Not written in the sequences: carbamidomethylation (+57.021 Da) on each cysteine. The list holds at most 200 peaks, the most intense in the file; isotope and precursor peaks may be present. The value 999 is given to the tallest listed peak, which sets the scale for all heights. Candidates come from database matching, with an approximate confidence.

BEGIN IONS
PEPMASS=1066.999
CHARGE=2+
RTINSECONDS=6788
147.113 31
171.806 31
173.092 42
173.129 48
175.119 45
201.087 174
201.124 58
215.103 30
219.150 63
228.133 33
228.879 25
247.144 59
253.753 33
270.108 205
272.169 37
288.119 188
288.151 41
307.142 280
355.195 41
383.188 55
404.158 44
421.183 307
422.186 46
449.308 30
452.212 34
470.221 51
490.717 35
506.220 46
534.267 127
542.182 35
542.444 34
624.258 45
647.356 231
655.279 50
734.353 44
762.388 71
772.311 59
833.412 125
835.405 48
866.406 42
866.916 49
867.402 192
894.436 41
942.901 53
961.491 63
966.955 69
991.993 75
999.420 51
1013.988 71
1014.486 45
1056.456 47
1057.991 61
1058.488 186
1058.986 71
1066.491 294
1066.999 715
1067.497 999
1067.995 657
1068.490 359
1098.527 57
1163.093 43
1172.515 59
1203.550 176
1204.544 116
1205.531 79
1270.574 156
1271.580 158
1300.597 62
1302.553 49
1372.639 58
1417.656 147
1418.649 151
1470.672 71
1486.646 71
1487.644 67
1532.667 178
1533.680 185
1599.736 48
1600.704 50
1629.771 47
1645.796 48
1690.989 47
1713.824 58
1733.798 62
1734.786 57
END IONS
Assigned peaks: y1 +K (147.113), y2 +C (307.142), y3 +N (421.183), y4 +L (534.267), y5 +L (647.356), y6 +D (762.388), y7 +A (833.412), y8 +Q (961.491), y9 +H (1098.527), y11 +GD (1270.574), y12 +F (1417.656), y13 +D (1532.667), y14 +L (1645.796), y15^2+ +S (866.916), y17^2+ +SI (966.955), b2 +AE (201.087), b3 +S (288.119), b11 (1172.515), b12 +Q (1300.597), b14 +AD (1486.646), b15 +L (1599.736), y3-17 (404.158), b3-18 (270.108), b4-18 (383.188), b5-18 (470.221), a2 (173.092), precursor-18^2+ (1057.991), precursor-17^2+ (1058.488), precursor^2+ (1066.999), SI-28 internal (173.129), SI internal (201.124), LN internal (228.133), y3 isotope (422.186), precursor-17^2+ isotope (1058.986), precursor^2+ isotope (1067.497), precursor^2+ 2nd isotope (1067.995), precursor^2+ 3rd isotope (1068.490), y11 isotope (1271.580), y12 isotope (1418.649), b14 isotope (1487.644), y13 isotope (1533.680)
Best hit: AESISLDFGDHQADLLNCK
Confidence: firm, 99%
Next best: n/a
Modified residues: only the fixed ones; Chemical formula: C90H141N25O33S; Calculated monoisotopic mass: 2131.9844 Da; Share of listed intensity explained: 71%; Bond coverage: 16 of 18; From protein: Probable JmjC domain-containing histone demethylation protein 2C (JMJD1C, Q15652); Residues whose order the peaks leave open: A1-E2, G9-D10

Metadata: Organism of origin: Homo sapiens. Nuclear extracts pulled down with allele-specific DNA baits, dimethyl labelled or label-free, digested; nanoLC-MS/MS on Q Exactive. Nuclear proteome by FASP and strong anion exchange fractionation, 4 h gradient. Recorded for this sample: strain: LoVo. Enzyme: trypsin. Fragmentation: HCD.